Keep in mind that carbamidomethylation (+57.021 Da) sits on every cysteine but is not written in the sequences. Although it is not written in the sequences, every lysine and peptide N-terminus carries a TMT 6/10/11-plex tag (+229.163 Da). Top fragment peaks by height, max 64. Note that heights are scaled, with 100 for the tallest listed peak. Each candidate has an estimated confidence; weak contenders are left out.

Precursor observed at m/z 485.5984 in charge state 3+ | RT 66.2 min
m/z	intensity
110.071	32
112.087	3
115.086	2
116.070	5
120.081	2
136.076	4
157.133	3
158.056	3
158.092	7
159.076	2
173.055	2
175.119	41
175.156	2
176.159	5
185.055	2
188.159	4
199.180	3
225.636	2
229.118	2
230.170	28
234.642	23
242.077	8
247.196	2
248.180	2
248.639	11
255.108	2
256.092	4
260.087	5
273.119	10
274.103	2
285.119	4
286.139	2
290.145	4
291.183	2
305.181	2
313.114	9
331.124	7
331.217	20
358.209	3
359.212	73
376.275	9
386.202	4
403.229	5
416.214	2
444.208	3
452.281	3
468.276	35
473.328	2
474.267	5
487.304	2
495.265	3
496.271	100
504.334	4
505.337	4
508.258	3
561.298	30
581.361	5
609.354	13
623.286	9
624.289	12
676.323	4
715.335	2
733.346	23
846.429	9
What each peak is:
* 175.119 = y1 +R
* 290.145 = y2 +D
* 403.229 = y3 +I
* 474.267 = y4 +A
* 561.298 = y5 +S
* 676.323 = y6 +D
* 733.346 = y7 +G
* 846.429 = y8 +L
* 359.212 = b1 +E
* 496.271 = b2 +H
* 248.639 = b2^2
* 609.354 = b3 +L
* 305.181 = b3^2
* 158.092 = y1-NH3
* 273.119 = y2-NH3
* 386.202 = y3-NH3
* 715.335 = y7-H2O
* 331.217 = a1
* 468.276 = a2
* 581.361 = a3
* 159.076 = SA internal
* 173.055 = GD internal
* 229.118 = ID internal
* 242.077 = GDS-H2O internal
* 256.092 = DSA-H2O internal
* 260.087 = GDS internal
* 274.103 = DSA internal
* 286.139 = LGD internal
* 331.124 = GDSA internal
* 110.071 = imm(H)
* 112.087 = imm(R-NH3)
* 230.170 = tag ion
Assignment: EHLLGDSAIDR
Confidence: 99%
Lower-ranked matches: nothing close
Protein match: Actin-histidine N-methyltransferase (SETD3, Q86TU7) | Species: Homo sapiens | Precursor neutral mass: 1453.773 Da

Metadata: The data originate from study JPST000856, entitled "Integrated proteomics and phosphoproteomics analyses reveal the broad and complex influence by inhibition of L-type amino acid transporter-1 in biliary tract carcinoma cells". Sample species: Homo sapiens. The sample: strain: KKU-100; material: biliary tract cancer cells; extract: whole proteome. The digesting enzyme was trypsin. Run on Q Exactive.